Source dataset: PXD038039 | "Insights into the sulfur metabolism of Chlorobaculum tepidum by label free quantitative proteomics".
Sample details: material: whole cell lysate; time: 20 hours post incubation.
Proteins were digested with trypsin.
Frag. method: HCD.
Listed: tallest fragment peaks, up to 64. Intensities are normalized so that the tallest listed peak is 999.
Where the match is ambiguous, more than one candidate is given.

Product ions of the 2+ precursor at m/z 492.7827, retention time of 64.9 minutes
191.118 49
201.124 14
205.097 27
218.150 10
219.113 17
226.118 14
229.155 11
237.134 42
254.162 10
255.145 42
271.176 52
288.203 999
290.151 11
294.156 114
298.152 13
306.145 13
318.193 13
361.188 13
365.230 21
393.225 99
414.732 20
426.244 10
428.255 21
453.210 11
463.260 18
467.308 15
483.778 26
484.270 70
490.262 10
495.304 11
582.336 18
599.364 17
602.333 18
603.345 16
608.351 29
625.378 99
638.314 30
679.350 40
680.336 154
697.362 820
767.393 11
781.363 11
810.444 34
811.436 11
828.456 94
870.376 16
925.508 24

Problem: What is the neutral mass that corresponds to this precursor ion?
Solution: Subtract 1.00728 from the m/z and multiply the result by 2: 983.551 Da.

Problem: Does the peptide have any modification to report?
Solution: No, nothing to report.

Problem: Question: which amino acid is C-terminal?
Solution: R = arginine.

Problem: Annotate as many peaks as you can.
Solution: 201.124 (int(LS)), 226.118 (int(PQ)), 237.134 (b_2-NH3), 254.162 (b_2), 271.176 (y_2-NH3), 288.203 (y_2), 414.732 (y_7++), 467.308 (a_4), 483.778 (parent-H2O++), 484.270 (parent-NH3++), 490.262 (y_4), 495.304 (b_4), 582.336 (b_5), 603.345 (y_5), 679.350 (b_6-H2O), 680.336 (b_6-NH3), 697.362 (b_6), 810.444 (b_7), 811.436 (y_7-NH3), 828.456 (y_7)

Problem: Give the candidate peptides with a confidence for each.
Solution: RPQLSDLR
Est. probability: 99%

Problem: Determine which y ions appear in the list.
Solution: y2, y4, y5 and y7.

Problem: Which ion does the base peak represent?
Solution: Identity of m/z 288.203: y_2 - the last 2 residues (LR), charge 1+.

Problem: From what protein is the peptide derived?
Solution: Replicative DNA helicase (dnaB, Q8KFW5), residues 391 to 398.